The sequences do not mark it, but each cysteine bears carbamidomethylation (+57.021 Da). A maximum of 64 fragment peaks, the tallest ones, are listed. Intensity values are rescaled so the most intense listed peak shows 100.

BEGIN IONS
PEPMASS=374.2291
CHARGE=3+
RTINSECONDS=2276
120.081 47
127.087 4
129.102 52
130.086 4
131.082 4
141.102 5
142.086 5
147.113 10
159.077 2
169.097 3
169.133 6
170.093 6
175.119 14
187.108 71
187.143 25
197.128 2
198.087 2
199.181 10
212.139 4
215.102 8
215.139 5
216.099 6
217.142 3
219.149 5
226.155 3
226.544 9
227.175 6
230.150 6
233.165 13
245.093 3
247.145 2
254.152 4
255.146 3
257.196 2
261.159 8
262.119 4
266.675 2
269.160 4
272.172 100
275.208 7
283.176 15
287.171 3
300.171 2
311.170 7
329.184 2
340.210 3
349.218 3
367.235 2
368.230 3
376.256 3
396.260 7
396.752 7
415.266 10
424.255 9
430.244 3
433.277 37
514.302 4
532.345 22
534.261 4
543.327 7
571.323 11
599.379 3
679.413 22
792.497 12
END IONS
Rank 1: GGTILFVGTKK
Chance of being right: 99%
Modifications: none | Precursor mass error: +0.2 ppm | From protein: Small ribosomal subunit protein uS2 (rpsB, H9UEI6) | Location: 64-74 | Order taken from the database: G1-T3
Peak identities:
- 120.081: imm. F
- 129.102: y1-H2O
- 130.086: y1-NH3
- 147.113: y1
- 198.087: b3-H2O
- 216.099: b3
- 217.142: y4^2
- 257.196: y2-H2O
- 266.675: y5^2
- 269.160: int. GTK-H2O
- 275.208: y2
- 287.171: int. GTK
- 311.170: b4-H2O
- 329.184: b4
- 340.210: y6^2
- 376.256: y3
- 396.752: y7^2
- 415.266: y4-H2O
- 424.255: b5-H2O
- 433.277: y4
- 532.345: y5
- 571.323: b6-H2O
- 679.413: y6
- 792.497: y7

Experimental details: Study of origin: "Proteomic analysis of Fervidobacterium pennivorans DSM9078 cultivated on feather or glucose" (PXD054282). Biological source: Fervidobacterium pennivorans DSM 9078. Recorded for this sample: strain: DSM 9078; genome: CP003260. Proteins were digested with trypsin. Acquisition was done on Orbitrap Exploris 480.